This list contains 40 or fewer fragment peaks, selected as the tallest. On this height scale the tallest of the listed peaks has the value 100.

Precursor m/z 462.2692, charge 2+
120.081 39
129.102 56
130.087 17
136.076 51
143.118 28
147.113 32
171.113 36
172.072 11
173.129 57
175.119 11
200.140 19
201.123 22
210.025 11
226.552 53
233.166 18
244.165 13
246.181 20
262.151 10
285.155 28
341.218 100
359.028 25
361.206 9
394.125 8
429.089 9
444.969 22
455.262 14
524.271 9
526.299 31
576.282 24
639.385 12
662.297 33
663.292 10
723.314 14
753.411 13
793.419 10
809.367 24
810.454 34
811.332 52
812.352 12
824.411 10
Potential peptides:
  LGNIANPPK	secure
PTMs: none | Elemental formula: C41H70N12O12 | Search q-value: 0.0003 | Taxon: Fervidobacterium changbaicum | Measured neutral mass: 922.524 Da
Annotation:
y1-H2O 129.10
y1-NH3 130.09
a2 143.12
y1 147.11
b2 171.11
y2 244.17
b3 285.16
y3 341.22
y4 455.26
y5 526.30
y6 639.39
y8-NH3 793.42
y8 810.45

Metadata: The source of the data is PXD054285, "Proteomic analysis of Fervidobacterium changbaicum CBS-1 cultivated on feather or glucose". The sample analysed here came from Fervidobacterium changbaicum. Recorded for this sample: strain: CBS-1; genome: CP026721. Proteolysis was carried out with trypsin. Acquisition instrument: Orbitrap Exploris 480.